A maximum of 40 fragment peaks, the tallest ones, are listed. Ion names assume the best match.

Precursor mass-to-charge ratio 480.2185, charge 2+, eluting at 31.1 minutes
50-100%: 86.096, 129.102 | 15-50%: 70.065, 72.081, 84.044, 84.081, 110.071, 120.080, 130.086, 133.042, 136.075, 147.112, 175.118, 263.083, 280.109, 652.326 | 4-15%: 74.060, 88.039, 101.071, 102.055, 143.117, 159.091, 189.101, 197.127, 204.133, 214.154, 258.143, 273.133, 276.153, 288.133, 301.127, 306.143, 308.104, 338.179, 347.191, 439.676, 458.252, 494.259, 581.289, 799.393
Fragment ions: 147.112: y1 +K, 276.153: y2 +E, 347.191: y3 +A, 494.259: y4 +F, 581.289: y5 +S, 652.326: y6 +A, 799.393: y7 +F, 308.104: b2 +C[Carbamidomethyl]F, 129.102: y1-H2O, 130.086: y1-NH3, 258.143: y2-H2O, 133.042: a1, 280.109: a2, 288.133: internal FAS-H2O, 306.143: internal FAS, 84.044: immonium E-H2O, 84.081: immonium K-NH3, 102.055: immonium E, 120.080: immonium F
Top hit: C[Carbamidomethyl]FASFAEK [firm]
Modified residues: carbamidomethylation on C1
Calculated mass: 958.4219 Da
Explained intensity: 51%
Bond coverage: 7 of 7
Organism: Phaeodactylum tricornutum
Precursor neutral mass: 958.422 Da
Residues the ladder does not order: none

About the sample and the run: Material from Phaeodactylum tricornutum was analysed. The sample: material: cells. Digestion enzyme: trypsin. Spectra were acquired on Q Exactive Plus.